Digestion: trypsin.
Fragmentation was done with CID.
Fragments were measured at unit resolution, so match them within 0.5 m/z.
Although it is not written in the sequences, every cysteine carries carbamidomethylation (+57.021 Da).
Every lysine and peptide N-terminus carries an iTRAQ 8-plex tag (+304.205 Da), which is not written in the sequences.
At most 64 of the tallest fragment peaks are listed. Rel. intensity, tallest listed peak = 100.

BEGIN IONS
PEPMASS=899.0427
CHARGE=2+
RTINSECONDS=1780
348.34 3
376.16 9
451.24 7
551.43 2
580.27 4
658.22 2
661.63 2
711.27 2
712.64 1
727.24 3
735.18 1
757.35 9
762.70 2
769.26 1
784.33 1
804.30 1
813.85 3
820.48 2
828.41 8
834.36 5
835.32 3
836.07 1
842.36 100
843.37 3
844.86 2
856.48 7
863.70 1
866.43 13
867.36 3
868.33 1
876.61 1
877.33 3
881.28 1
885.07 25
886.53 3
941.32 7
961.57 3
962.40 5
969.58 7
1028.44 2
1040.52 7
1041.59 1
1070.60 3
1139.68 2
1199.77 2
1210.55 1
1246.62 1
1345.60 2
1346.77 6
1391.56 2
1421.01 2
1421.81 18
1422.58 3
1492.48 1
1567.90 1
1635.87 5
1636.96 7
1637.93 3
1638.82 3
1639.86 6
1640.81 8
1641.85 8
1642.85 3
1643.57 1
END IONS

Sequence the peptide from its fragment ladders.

With a charge of 2+, the precursor at m/z 899.0427 amounts to 1796.071 Da as a neutral molecule.

In the y series, reading runs from the C-terminus and begins at water plus a proton (19.018):
y1 451.24: +432.22 = K(+304.21)
y2 580.27: +129.03 = E
y3 727.24: +146.97 = F
y4 828.41: +101.17 = T
y6 1040.52: +212.11 = a gap that could be D + P, or L/I + V
y? 1421.81: +381.29 = a gap, not read here
Remaining mass between the last y ion and MH+: 375.27 = A with the terminal +304.21

Reading the b ions from the N-terminus, with a proton (1.007) as the start:
b1 376.16: +375.15 = A with the terminal +304.21
b? 757.35: +381.19 = a gap, not read here
b? 856.48: +99.13 = V
b? 969.58: +113.10 = L/I
b? 1070.60: +101.02 = T
b? 1346.77: +276.17 = a gap that could be E + F, or E + M(+15.99), or L/I + Y
Whole peptide (MH+, less water) minus the last b ion: 432.30 = K(+304.21)

Putting the steps together: A<gap 381.19>VLTFEK. This is not a full sequence. Any L could be I.

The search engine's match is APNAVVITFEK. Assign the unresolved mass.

The gap of 381.19 is PNAV, calculated 381.201.
The whole peptide comes to 1796.066 Da, against 1796.071 measured.

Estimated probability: 99%
Peaks accounted for: 1421.81 y10, 757.35 b5, 376.16 b1, 828.41 y4, 856.48 b6, 451.24 y1, 1040.52 y6, 969.58 b7, 1346.77 b10, 580.27 y2, 727.24 y3, 1070.60 b8, 1041.59 y6 isotope